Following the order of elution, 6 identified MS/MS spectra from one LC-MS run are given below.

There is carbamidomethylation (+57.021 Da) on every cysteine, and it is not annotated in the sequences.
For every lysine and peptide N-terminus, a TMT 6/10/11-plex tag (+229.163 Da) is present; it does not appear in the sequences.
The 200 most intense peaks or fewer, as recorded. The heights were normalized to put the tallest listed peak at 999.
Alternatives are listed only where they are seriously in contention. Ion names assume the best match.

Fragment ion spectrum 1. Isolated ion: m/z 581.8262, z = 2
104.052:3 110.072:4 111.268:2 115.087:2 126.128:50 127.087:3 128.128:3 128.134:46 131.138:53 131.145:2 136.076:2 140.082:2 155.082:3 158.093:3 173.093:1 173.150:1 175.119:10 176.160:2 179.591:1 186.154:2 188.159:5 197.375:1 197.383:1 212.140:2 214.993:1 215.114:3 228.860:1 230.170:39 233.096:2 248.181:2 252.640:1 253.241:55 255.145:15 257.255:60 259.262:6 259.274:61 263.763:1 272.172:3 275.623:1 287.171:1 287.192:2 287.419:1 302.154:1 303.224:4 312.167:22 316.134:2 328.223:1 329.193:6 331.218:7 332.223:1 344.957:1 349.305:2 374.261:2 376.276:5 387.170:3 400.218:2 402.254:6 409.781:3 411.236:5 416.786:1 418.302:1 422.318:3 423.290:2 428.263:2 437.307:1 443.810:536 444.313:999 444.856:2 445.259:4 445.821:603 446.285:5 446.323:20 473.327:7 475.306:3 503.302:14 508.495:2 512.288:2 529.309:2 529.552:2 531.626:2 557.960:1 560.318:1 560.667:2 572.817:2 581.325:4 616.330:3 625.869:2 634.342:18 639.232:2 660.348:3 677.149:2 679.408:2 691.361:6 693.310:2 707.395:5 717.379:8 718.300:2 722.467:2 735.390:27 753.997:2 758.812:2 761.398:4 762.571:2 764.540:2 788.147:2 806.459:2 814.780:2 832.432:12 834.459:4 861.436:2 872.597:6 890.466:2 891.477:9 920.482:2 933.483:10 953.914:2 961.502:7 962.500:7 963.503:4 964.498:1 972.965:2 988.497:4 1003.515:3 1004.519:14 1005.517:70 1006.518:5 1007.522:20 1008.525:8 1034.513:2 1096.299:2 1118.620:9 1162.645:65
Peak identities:
immonium M	104.052
reporter	126.128
reporter	128.128
reporter	128.134
reporter	131.138
reporter	131.145
y1-NH3	158.093
y1	175.119
tag ion	230.170
y2-NH3	255.145
y2	272.172
a1	303.224
y3-NH3	312.167
y3	329.193
b1	331.218
b1+i	332.223
a2	374.261
b2	402.254
y4-NH3	411.236
y4	428.263
a3	475.306
b3	503.302
y5-NH3	512.288
y5	529.309
prec-H2O²⁺	572.817
b4-H2O	616.330
b4	634.342
y6	660.348
a5	707.395
b5-H2O	717.379
b5	735.390
y7	761.398
a6	806.459
y8	832.432
b6	834.459
b7	891.477
prec	1162.645
Suggested sequence: TATMTVGPR - highly likely
Calculated monoisotopic mass: 1161.6379 Da; Measured neutral mass: 1161.638 Da; Stretches of unproven order: none

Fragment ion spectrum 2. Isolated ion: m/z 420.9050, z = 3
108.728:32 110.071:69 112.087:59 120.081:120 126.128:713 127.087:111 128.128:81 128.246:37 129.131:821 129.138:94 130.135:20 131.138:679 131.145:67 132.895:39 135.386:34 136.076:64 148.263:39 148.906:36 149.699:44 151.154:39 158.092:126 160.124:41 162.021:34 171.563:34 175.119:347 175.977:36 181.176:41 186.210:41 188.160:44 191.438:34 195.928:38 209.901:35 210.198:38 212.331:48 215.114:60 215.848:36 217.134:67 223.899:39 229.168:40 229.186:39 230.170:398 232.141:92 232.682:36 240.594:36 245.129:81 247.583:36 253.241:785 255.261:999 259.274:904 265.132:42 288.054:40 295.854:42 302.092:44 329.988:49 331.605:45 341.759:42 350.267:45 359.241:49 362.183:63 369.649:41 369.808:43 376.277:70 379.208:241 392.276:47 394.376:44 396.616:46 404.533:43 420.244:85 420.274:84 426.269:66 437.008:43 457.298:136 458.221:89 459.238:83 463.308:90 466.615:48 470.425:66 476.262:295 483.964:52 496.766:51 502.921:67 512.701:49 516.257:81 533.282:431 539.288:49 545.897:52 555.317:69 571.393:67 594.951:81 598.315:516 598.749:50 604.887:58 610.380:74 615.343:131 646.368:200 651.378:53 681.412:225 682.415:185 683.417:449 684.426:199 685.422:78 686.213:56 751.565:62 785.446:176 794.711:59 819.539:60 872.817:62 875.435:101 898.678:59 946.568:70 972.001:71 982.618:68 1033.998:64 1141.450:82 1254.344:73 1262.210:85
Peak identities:
immonium R-NH3	112.087
immonium F	120.081
reporter	126.128
reporter	128.128
reporter	129.131
reporter	129.138
reporter	130.135
reporter	131.138
reporter	131.145
y1-NH3	158.092
y1	175.119
y2-NH3	215.114
tag ion	230.170
y2	232.141
y3-NH3	362.183
y3	379.208
b2-NH3	426.269
y4-NH3	459.238
y4	476.262
y5-NH3	516.257
y5	533.282
b4-NH3	598.315
b4	615.343
y6	646.368
b6	785.446
y9	875.435
Suggested sequence: RGGDLGPFGR - almost certain
Calculated monoisotopic mass: 1259.6938 Da; Measured neutral mass: 1259.693 Da; Stretches of unproven order: G2-D4

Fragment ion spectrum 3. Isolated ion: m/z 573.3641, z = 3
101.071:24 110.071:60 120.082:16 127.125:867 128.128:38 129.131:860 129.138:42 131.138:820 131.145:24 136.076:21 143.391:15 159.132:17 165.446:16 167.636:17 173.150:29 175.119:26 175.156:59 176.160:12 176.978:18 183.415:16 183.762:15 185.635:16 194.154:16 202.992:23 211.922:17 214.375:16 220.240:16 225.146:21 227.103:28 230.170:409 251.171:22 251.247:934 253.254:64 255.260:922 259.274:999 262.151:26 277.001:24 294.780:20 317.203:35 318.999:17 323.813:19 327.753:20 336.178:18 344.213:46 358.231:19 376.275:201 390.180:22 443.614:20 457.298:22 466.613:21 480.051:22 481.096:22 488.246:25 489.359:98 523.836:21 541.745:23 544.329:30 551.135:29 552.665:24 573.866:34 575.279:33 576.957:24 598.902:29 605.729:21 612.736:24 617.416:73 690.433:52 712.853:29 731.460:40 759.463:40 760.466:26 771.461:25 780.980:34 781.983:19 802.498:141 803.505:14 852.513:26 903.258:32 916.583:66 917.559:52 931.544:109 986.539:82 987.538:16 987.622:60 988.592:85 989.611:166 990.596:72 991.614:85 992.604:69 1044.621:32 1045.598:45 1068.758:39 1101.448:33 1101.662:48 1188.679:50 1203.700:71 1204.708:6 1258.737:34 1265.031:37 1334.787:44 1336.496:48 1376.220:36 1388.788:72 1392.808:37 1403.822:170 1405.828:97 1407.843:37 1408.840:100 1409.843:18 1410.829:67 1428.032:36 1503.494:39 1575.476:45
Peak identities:
immonium Q	101.071
reporter	127.125
reporter	128.128
reporter	129.131
reporter	129.138
reporter	131.138
reporter	131.145
tag ion	230.170
b1	317.203
y1	376.275
y2	489.359
y3	617.416
y4	731.460
y5	802.498
y5+i	803.505
b4	916.583
y6	931.544
b5	987.622
y7	1044.621
b6	1101.662
Suggested sequence: SKIEANQLK - highly likely
Calculated monoisotopic mass: 1717.0707 Da; Taxon: Mytilus galloprovincialis; Measured neutral mass: 1717.070 Da; Stretches of unproven order: none

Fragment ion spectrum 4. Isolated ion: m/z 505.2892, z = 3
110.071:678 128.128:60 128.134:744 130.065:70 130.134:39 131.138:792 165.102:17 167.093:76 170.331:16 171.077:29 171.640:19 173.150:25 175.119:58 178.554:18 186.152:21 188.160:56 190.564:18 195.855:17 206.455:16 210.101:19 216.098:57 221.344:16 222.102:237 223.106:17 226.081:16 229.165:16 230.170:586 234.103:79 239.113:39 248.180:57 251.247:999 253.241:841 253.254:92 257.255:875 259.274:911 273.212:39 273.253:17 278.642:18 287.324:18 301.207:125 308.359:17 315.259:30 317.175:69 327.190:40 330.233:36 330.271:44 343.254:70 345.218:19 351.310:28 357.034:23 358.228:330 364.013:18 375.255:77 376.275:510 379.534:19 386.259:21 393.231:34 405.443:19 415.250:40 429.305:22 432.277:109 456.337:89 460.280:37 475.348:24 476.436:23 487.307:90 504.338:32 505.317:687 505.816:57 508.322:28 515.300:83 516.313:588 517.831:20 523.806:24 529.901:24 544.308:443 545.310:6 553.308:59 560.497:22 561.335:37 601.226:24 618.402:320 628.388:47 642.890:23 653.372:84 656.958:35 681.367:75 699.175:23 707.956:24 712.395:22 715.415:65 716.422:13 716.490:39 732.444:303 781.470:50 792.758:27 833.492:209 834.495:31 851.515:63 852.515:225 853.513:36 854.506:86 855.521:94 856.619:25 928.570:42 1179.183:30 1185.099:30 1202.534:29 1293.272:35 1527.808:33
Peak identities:
immonium H	110.071
reporter	128.128
reporter	128.134
reporter	130.134
reporter	131.138
tag ion	230.170
a1	273.212
b1	301.207
a2	330.233
b2	358.228
y1	376.275
y2-H2O	487.307
a3	516.313
b3	544.308
b3+i	545.310
y3	618.402
a4	653.372
b4	681.367
y4-NH3	715.415
y4-NH3+i	716.422
y4	732.444
y5	833.492
y5+i	834.495
Suggested sequence: AGWHTNLEK - almost certain
Calculated monoisotopic mass: 1512.8455 Da; Taxon: Mytilus galloprovincialis; Measured neutral mass: 1512.846 Da; Stretches of unproven order: L7-E8

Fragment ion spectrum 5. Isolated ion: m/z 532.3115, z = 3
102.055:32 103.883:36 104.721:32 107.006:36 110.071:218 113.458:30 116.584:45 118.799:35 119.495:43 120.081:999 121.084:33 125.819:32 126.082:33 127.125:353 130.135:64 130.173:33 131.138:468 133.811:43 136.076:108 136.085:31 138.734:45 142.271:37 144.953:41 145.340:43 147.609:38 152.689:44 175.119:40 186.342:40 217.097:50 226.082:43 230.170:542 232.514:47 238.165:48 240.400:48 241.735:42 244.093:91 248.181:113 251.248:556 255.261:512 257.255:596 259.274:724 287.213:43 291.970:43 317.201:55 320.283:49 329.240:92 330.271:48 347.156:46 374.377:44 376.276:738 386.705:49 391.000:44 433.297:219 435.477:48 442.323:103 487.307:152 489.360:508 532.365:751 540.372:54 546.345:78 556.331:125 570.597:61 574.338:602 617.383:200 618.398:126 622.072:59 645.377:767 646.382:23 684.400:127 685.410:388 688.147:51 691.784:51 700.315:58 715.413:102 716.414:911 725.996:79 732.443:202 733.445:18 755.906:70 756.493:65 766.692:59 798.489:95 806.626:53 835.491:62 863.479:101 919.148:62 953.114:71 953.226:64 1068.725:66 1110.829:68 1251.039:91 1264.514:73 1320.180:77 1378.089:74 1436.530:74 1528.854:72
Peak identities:
immonium E	102.055
immonium F	120.081
immonium F+i	121.084
reporter	127.125
reporter	130.135
reporter	131.138
int(NE-H2O)	226.082
tag ion	230.170
int(NE)	244.093
b1	317.201
y1	376.276
b3	487.307
y2	489.360
a4	546.345
b4-H2O	556.331
b4	574.338
a5	617.383
y3	618.398
b5	645.377
b5+i	646.382
y4-NH3	715.413
b6	716.414
y4	732.443
y4+i	733.445
a7	835.491
b7	863.479
Suggested sequence: SIGSAAFNELK - almost certain
Calculated monoisotopic mass: 1593.9132 Da; Measured neutral mass: 1593.913 Da; Stretches of unproven order: I2-G3

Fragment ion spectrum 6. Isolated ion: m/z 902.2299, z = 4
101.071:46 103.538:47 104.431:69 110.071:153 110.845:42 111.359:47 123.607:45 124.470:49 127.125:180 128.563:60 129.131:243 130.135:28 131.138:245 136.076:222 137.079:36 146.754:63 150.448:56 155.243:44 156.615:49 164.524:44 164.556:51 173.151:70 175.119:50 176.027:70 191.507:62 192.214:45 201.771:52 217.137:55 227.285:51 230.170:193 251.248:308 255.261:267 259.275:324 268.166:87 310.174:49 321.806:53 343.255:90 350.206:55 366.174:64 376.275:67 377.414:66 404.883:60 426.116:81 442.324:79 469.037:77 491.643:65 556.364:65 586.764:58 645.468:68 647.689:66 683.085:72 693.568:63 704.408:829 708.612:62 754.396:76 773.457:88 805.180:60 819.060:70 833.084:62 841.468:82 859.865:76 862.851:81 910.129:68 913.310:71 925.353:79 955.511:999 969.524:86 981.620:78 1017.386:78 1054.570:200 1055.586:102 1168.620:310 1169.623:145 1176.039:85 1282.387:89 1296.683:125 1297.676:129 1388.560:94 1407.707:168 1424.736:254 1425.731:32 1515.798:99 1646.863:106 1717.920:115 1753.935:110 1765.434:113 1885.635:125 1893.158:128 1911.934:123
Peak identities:
immonium Q	101.071
immonium H	110.071
reporter	127.125
reporter	129.131
reporter	130.135
reporter	131.138
immonium Y	136.076
immonium Y+i	137.079
y1	175.119
tag ion	230.170
int(PVA)	268.166
b1	343.255
b2	442.324
b3	556.364
y6	704.408
y7	841.468
y9	955.511
b14²⁺	969.524
y10	1054.570
y11	1168.620
y11+i	1169.623
y12	1296.683
y12+i	1297.676
y13-NH3	1407.707
y13	1424.736
y13+i	1425.731
Suggested sequence: LVNEGGKEVEFGGYMIQQNVGGHPVAVYR - highly likely
Calculated monoisotopic mass: 3604.8866 Da; Taxon: Mytilus galloprovincialis; Measured neutral mass: 3604.890 Da; Stretches of unproven order: E4-Y14, M15-I16, P24-Y28

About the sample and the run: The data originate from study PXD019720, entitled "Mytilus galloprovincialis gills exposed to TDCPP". Sample origin: Mytilus galloprovincialis. Recorded for this sample: run type: fraction series; material: gills; mixed conditions: control, solvent control (acetone) and TDCPP 10 µg/L at 7 and 28 days; extract: high pH reversed-phase peptide fraction; fraction: fraction 6. The proteins had been digested by trypsin. Spectra were acquired on LTQ Orbitrap Elite.